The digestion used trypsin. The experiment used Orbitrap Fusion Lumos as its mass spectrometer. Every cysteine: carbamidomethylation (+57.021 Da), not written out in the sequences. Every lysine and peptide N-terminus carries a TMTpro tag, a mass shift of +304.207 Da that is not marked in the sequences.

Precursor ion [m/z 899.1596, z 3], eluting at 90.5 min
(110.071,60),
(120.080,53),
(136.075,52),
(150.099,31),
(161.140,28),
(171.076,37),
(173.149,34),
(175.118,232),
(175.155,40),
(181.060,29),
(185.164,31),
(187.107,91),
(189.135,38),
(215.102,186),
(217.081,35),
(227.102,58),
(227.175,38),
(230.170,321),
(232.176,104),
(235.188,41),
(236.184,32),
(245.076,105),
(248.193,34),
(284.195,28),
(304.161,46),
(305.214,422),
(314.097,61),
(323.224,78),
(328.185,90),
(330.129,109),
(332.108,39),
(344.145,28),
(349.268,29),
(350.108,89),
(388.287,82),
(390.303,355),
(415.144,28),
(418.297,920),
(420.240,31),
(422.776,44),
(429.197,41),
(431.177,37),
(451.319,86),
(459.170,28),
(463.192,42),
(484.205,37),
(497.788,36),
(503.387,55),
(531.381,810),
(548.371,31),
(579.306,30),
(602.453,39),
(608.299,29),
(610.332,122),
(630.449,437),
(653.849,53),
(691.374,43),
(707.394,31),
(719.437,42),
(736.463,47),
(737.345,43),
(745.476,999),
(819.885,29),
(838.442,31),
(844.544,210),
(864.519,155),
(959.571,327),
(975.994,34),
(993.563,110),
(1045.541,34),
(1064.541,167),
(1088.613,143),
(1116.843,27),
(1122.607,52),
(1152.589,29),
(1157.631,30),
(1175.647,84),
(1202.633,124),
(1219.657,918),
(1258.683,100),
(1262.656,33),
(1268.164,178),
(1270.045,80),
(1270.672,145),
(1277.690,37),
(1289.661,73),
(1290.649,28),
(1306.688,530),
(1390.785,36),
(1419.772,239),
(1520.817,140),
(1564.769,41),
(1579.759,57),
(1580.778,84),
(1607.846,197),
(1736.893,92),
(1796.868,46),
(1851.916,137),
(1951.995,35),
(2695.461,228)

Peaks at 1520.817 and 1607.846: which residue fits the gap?
The gap comes to 87.029. The residue that fits is serine (S), residue mass 87.032.

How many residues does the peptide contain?
It contains 18 residues.

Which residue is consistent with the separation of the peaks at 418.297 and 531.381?
For a gap of 113.084, the match is leucine or isoleucine (L/I), with residue mass 113.084.

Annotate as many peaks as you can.
745.476 = b4, 418.297 = b1, 1219.657 = y7, 531.381 = b2, 1306.688 = y8, 630.449 = b3, 305.214 = whole tag, 390.303 = a1, 959.571 = b6, 1419.772 = y9, 175.118 = y1, 2695.461 = prec, 844.544 = b5, 1607.846 = y11, 215.102 = int(VD), 864.519 = y4, 1088.613 = b7, 1520.817 = y10, 1851.916 = y13, 1202.633 = y7-NH3, 610.332 = y7(2+), 993.563 = y5, 330.129 = int(DVD), 245.076 = int(DE), 1258.683 = b9-H2O, 1736.893 = y12, 187.107 = int(VD-CO), 328.185 = int(LVD), 1175.647 = b8, 1289.661 = y8-NH3, 314.097 = int(DES-H2O), 227.102 = int(PE), 503.387 = a2, 653.849 = y8(2+), 1122.607 = y6, 736.463 = y3, 304.161 = y2, 719.437 = y3-NH3, 429.197 = int(VDVD), 332.108 = int(DES), 602.453 = a3, 484.205 = int(PEEQ), 431.177 = int(VDES), 217.081 = int(ES), 975.994 = y14(2+), 1045.541 = int(PEEQKE), 1157.631 = b8-H2O, 344.145 = int(VDE), 459.170 = int(DVDE)

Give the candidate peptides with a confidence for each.
LLVDVDESTLSPEEQKER, probability 0.99

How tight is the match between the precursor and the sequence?
Calculation gives m/z 899.1597, hence an error of -0.1 ppm.